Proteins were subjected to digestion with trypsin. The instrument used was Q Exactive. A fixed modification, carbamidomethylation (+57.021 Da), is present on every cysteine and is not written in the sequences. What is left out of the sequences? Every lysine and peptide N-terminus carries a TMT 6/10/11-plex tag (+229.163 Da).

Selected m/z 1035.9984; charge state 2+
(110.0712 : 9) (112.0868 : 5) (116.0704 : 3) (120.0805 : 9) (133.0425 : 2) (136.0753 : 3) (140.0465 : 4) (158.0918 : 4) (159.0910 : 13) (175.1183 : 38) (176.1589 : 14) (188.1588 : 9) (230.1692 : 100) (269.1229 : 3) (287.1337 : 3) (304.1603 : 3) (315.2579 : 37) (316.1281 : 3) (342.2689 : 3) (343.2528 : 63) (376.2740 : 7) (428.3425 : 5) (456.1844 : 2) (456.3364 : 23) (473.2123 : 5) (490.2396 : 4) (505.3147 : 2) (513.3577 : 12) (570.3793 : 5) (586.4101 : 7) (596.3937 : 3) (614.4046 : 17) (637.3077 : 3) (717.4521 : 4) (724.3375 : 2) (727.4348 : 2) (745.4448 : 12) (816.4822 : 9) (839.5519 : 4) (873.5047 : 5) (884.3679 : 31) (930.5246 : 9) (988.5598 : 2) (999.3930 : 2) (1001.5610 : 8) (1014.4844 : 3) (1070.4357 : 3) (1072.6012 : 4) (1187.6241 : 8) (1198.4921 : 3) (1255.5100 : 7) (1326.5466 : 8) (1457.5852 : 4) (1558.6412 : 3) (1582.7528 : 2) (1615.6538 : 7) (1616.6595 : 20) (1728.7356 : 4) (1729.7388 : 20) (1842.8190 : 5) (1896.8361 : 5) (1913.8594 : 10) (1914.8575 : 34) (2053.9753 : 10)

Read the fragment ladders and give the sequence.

A precursor at m/z 1035.9984 with charge 2+ means a neutral mass of 2069.982 Da.

y series | from C-terminus | start H2O + H+ (19.018):
y1 175.1183: +156.1005 = R
y2 304.1603: +129.0420 = E
y3 490.2396: +186.0793 = W
y4 637.3077: +147.0681 = F
y5 724.3375: +87.0298 = S
y6 884.3679: +160.0304 = C(+57.02)
y7 999.3930: +115.0251 = D
y8 1070.4357: +71.0427 = A
y? 1198.4921: +128.0564 = maybe Q, or A + G; order not shown
y? 1255.5100: +57.0179 = G
y? 1326.5466: +71.0366 = A
y? 1457.5852: +131.0386 = M
y? 1558.6412: +101.0560 = T
y? 1615.6538: +57.0126 = G
y? 1728.7356: +113.0818 = L/I
End of the y ladder to MH+: 342.25 = L/I with the terminal +229.16

b series, reading in from the N-terminus, initial value a proton (1.007):
b1 343.2528: +342.2455 = L/I with the terminal +229.16
b2 456.3364: +113.0836 = L/I
b3 513.3577: +57.0213 = G
b4 614.4046: +101.0469 = T
b5 745.4448: +131.0402 = M
b6 816.4822: +71.0374 = A
b7 873.5047: +57.0225 = G
b8 930.5246: +57.0199 = G
b9 1001.5610: +71.0364 = A
b10 1072.6012: +71.0402 = A
b11 1187.6241: +115.0229 = D

Match = LLGTMAGGAADCSFWER, mass (calc.) = 2069.987 Da. Telling L from I takes more than these masses.

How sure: 99%
Matched peaks: 112.0868 immonium R-NH3, 120.0805 immonium F, 133.0425 immonium C(cam), 158.0918 y1-NH3, 159.0910 immonium W, 175.1183 y1, 230.1692 cleaved tag, 287.1337 y2-NH3, 304.1603 y2, 315.2579 a1, 316.1281 int. WE, 343.2528 b1, 428.3425 a2, 456.3364 b2, 473.2123 y3-NH3, 490.2396 y3, 513.3577 b3, 586.4101 a4, 596.3937 b4-H2O, 614.4046 b4, 637.3077 y4, 717.4521 a5, 724.3375 y5, 727.4348 b5-H2O, 745.4448 b5, 816.4822 b6, 873.5047 b7, 884.3679 y6, 930.5246 b8, 999.3930 y7, 1001.5610 b9, 1070.4357 y8, 1072.6012 b10, 1187.6241 b11, 1198.4921 y10, 1255.5100 y11, 1326.5466 y12, 1457.5852 y13, 1558.6412 y14, 1615.6538 y15, 1728.7356 y16